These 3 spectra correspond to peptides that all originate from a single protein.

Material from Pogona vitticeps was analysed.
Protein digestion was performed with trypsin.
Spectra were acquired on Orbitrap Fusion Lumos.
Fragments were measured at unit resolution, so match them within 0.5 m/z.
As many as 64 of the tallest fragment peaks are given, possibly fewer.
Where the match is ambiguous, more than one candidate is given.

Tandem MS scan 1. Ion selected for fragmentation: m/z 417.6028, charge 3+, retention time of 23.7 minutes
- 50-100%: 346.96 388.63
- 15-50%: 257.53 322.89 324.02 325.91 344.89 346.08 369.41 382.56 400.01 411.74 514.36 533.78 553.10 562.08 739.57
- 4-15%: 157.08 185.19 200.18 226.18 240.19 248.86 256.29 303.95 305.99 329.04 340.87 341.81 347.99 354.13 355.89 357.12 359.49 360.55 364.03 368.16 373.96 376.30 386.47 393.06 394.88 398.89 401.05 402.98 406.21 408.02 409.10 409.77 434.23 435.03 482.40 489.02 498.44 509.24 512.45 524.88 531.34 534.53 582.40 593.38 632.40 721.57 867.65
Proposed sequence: SPAKKPKPAAKK - confident
Peaks accounted for:
ion	m/z
y(3)+	346.08
y(5)+	514.36
y(7)+	739.57
y(8)+	867.65
y(8)++	434.23
y(9)++	498.44
y(10)++	533.78
y(11)++	582.40
y(11)+++	388.63
b(2)+	185.19
b(3)+	256.29
b(5)+	512.45
b(7)++	369.41
b(10)++	489.02
b(11)++	553.10
a(2)+	157.08
prec-H2O+++	411.74

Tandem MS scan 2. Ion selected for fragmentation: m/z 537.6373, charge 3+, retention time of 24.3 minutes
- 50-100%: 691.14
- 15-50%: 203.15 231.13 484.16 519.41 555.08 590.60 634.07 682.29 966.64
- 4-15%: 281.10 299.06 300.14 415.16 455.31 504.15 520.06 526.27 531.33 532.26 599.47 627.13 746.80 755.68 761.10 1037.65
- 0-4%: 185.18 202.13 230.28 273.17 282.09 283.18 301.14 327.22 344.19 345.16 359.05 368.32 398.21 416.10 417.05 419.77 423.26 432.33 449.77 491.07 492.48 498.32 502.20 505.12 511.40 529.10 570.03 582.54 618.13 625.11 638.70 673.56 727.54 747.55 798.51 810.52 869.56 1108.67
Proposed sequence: TENSAAAPAAKPKRAK - confident
Peaks accounted for:
ion	m/z
y(5)+	599.47
y(6)+	727.54
y(7)+	798.51
y(8)+	869.56
y(9)+	966.64
y(9)++	484.16
y(10)+	1037.65
y(10)++	519.41
y(11)+	1108.67
y(11)++	555.08
y(12)++	590.60
y(13)++	634.07
y(14)++	691.14
y(15)++	755.68
b(2)+	231.13
b(3)+	345.16
b(4)-NH3+	415.16
a(2)+	203.15
y(14)-H2O++ or y(14)-NH3++	682.29

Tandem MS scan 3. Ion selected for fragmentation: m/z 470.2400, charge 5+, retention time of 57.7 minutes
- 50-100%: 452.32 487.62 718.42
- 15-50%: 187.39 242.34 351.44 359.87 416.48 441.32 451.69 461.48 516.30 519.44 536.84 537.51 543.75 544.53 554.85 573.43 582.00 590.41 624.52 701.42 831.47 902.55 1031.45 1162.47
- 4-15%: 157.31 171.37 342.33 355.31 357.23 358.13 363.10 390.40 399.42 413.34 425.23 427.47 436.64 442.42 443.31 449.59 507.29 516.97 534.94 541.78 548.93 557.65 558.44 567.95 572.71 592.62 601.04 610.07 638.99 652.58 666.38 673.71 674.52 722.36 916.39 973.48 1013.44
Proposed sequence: STDHPKYSDMIVAAIQAEKSR - confident
Peaks accounted for:
ion	m/z
y(3)+	390.40
y(4)+	519.44
y(5)+	590.41
y(6)+	718.42
y(6)++	359.87
y(7)+	831.47
y(7)++	416.48
y(8)+	902.55
y(9)+	973.48
y(9)++	487.62
y(10)++	536.84
b(4)+	441.32
b(6)+	666.38
b(8)+	916.39
b(9)+	1031.45
b(9)++	516.30
b(10)+	1162.47
b(10)++	582.00
y(6)-NH3+	701.42
b(9)-H2O+	1013.44
y(14)+++ or b(9)-H2O++	507.29

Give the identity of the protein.
Histone H1.0 (H1-0, A0A6J0T411).

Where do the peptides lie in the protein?
TENSAAAPAAKPKRAK (2-17), STDHPKYSDMIVAAIQAEKSR (22-42), SPAKKPKPAAKK (132-143).

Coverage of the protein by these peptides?
Out of 192 residues, 49; that is 26%.